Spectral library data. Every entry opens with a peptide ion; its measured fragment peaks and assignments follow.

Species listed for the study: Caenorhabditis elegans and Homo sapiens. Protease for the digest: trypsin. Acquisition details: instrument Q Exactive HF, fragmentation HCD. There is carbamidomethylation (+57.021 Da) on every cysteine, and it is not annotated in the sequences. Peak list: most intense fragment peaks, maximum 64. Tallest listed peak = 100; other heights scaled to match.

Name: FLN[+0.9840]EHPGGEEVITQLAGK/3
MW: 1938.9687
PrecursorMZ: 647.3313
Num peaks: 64
136.076 44
147.113 66 y1
159.092 19
169.097 16
169.134 27
173.128 18
175.119 40
180.063 20
183.150 27
185.165 30
186.124 19 y2-18
187.108 37 y2-17
187.144 17
197.129 23
201.124 38
204.135 37 y2
210.055 16
215.104 28
215.139 20
217.135 28
219.149 20
229.119 19
230.114 25
233.165 100 a2
235.109 16
243.094 26
245.129 17
253.093 18
261.159 24 b2
263.102 14
267.108 14
275.172 40 y3
277.119 16
279.135 21
324.129 15
343.197 17 internal ITQ
354.128 37
376.187 34 b3
382.135 29 internal N[+0.9840]EH
388.255 26 y4
402.172 33
411.175 51
447.677 48
452.669 16
461.201 24
461.675 80
492.221 24
512.201 15
519.292 31
526.199 32
612.289 19
614.294 17 a5
617.363 65 y6
626.286 18
638.295 22
642.292 20 b5
684.355 16
730.449 39 y7
851.317 15
1037.570 18
1038.563 19
1111.469 40 b10
1210.529 18 b11
1298.704 28 y13
ID confidence: 98%

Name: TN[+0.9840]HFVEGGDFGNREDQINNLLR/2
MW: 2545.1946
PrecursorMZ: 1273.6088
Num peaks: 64
175.119 18 y1
285.133 4
288.201 2 y2
302.705 3
318.505 3
318.550 3
318.634 2
318.671 2
336.129 2 b3-18
354.140 13 b3
473.212 4 a4
501.208 9 b4
515.329 3 y4
600.277 7 b5
616.325 4
719.313 2
729.313 5 b6
742.304 3
794.913 13 y13^2+
795.416 26
853.499 3 y7-17
870.520 26 y7
909.450 6 y16^2+
909.950 17
958.393 8 b9
959.396 8 b9 13C
985.526 3 y8
1023.995 3
1073.953 4
1097.535 3
1111.556 4
1115.587 2
1130.497 3
1145.035 2
1157.073 6 y20-17^2+
1157.557 15
1158.032 6
1165.552 7 y20^2+
1166.072 100
1166.559 58
1167.027 9
1243.578 3
1252.093 20
1256.576 5
1265.103 23 p-17^2+
1266.577 5
1460.611 2
1461.608 4
1529.683 5
1530.656 4
1571.782 2 y13-17
1572.765 4
1588.838 6 y13
1589.816 12
1590.786 4
1676.693 9 b15
1677.691 17 b15 13C
1800.823 2
1801.841 3
1930.882 4
2029.944 2
2030.913 2
2345.058 3
2373.035 5
ID confidence: 95%

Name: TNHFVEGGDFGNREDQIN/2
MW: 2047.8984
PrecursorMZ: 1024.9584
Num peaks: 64
147.114 10
152.057 11
175.119 12
210.056 14
216.097 7 b2
226.082 6
244.094 23 internal DQ
257.141 10 internal HF-28
285.135 29 internal HF
312.049 7
335.147 20 b3-18
336.131 23 b3-17
353.157 100 b3
358.137 5
366.190 6
382.155 5
384.198 7
455.201 5
472.229 19 a4
483.201 15 b4-17
500.225 51 b4
513.248 5 internal HFVE
599.293 21 b5
600.044 5
657.354 14
711.307 6 b6-17
726.889 8
727.904 11
728.341 8 b6
730.818 12
742.309 6
838.360 8 b15^2+
886.962 6
893.878 7 b16-17^2+
902.383 11 b16^2+
906.470 5
912.455 11
917.417 10 y16^2+
945.431 6 y8
948.387 10
958.938 7 b17^2+
1006.444 6
1007.459 9
1012.540 9
1016.444 10 p-17^2+
1075.479 10 y9-17
1077.427 8
1092.508 26 y9
1115.572 7
1176.488 7
1207.526 7 y10
1264.538 9 y11
1304.560 25 y12-17
1321.568 42 y12
1323.537 7
1432.633 7 y13-18
1433.581 16 y13-17
1450.627 37 y13
1453.755 9
1454.789 11
1532.679 27 y14-17
1549.684 51 y14
1679.713 16 y15-17
1696.758 32 y15
ID confidence: 98%